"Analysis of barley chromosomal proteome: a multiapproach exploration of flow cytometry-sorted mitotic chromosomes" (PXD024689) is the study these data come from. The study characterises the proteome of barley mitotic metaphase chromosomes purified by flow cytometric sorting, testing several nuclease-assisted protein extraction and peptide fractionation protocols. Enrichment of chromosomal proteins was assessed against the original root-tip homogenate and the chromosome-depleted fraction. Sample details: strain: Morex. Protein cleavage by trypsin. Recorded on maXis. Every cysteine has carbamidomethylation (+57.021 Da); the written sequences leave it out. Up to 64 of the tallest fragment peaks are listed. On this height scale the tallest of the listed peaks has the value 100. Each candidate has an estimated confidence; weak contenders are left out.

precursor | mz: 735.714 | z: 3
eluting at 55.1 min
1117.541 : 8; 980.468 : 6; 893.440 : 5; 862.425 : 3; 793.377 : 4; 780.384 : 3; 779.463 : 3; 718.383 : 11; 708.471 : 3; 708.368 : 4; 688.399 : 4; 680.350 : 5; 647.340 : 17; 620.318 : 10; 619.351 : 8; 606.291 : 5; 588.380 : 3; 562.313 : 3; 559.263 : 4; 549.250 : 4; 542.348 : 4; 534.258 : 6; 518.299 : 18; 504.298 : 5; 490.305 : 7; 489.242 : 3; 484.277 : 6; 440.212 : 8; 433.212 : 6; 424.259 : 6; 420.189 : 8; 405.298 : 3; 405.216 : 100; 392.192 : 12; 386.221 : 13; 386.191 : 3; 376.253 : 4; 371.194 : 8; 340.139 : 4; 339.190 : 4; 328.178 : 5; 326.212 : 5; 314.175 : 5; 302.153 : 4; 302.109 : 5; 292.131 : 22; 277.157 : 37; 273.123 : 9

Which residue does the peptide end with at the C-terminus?
Residue: arginine (R).

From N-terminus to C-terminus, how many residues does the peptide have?
It has 19 residues.

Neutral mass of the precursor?
2204.120 Da, where the mass equals 3 times (m/z − 1.00728).

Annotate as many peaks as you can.
b2 = 277.157, internal YQ = 292.131, y5-NH3++ = 302.153, internal LEA = 314.175, internal QLE = 371.194, y3 = 386.221, b3 = 405.216, a4 = 490.305, b4 = 518.299, internal YQLE = 534.258, y9++ = 559.263, a5 = 619.351, y5 = 620.318, b5 = 647.340, b6 = 718.383, b8 = 862.425, y7 = 893.440, y8 = 980.468, y9 = 1117.541

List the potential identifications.
LYQLEAGSIIHSLCFSPNR
Probability: 0.99

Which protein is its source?
Predicted protein (LOC123449378, F2D6E2), residues 244 to 262.

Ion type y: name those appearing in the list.
y3, y5, y7, y8 and y9.

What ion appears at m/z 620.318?
Identity of m/z 620.318: y5 - the last 5 residues (FSPNR), charge 1+.

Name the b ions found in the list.
b2, b3, b4, b5, b6 and b8.